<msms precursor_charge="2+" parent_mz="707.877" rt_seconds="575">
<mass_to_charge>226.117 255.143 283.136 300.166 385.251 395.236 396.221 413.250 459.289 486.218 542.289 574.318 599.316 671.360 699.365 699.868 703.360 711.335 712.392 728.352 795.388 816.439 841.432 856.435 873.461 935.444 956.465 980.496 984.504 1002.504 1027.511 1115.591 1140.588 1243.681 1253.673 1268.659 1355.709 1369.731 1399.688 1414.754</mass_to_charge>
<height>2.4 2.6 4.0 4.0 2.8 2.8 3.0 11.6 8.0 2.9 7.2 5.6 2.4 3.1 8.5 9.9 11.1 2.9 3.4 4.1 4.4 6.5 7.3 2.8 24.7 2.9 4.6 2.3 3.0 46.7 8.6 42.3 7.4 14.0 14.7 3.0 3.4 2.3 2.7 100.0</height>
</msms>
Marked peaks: b2-NH3 (283.136), b2 (300.166), a3 (385.251), b3-H2O (395.236), b3-NH3 (396.221), b3 (413.250), y4 (459.289), b4 (542.289), y5 (574.318), b5 (599.316), precursor-NH3^2 (699.365), precursor-NH3^2 13C (699.868), y6 (703.360), b6 (712.392), y7 (816.439), b7 (841.432), y8-NH3 (856.435), y8 (873.461), b8 (956.465), y9-H2O (984.504), y9 (1002.504), b9 (1027.511), y10 (1115.591), b10 (1140.588), y11 (1243.681), b11 (1268.659), precursor (1414.754)
Shortlist:
- [+57.0215]-NKLEGLEDALQK (favoured)

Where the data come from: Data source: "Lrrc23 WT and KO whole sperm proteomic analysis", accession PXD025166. Biological source: Mus musculus. Sperm lysed in 6 M urea, methanol-chloroform precipitation, Rapigest, DTT reduction, iodoacetamide alkylation, in-solution trypsin digestion, C18 tip cleanup; nanoLC C18 18-min gradient on timsTOF Pro, positive mode. Sample conditions: material: sperm; genotype: Lrrc23 knockout; extract: urea lysate, trypsin digest. Proteolysis: trypsin. The mass spectrometer used for acquisition was timsTOF Pro.